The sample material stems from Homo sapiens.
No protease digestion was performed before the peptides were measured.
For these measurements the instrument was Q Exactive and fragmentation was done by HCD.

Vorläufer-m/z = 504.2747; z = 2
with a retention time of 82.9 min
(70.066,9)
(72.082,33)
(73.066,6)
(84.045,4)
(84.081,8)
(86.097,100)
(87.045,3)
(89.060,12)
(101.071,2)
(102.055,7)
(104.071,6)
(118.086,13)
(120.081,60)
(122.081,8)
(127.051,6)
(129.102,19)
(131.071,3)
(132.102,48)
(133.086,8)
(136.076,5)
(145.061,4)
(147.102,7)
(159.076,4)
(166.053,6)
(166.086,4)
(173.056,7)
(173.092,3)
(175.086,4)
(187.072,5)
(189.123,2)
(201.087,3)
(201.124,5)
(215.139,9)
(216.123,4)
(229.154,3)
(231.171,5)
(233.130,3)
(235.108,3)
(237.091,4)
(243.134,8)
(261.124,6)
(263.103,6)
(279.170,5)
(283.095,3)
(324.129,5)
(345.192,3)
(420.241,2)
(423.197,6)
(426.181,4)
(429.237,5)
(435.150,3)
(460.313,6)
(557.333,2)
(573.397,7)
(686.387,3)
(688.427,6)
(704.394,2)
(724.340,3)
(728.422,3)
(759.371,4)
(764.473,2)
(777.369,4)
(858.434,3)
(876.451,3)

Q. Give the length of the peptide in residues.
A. The peptide has 9 residues.

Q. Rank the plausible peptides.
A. GDFDIKTVL (0.99)

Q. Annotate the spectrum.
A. imm. V at 72.082, imm. K-NH3 at 84.081, imm. L/I at 86.097, imm. F at 120.081, y1 at 132.102, a2 at 145.061, b2 at 173.056, int TV at 201.124, y2 at 231.171, int DF-CO at 235.108, int DF at 263.103, b4 at 435.150, y4 at 460.313, y5 at 573.397, y6 at 688.427, b7-H2O at 759.371, b8-H2O at 858.434, b8 at 876.451

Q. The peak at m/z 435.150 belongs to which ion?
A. The signal at m/z 435.150 corresponds to b4, namely the first 4 residues (GDFD), charge 1+.

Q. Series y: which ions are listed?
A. y1, y2, y4, y5 and y6.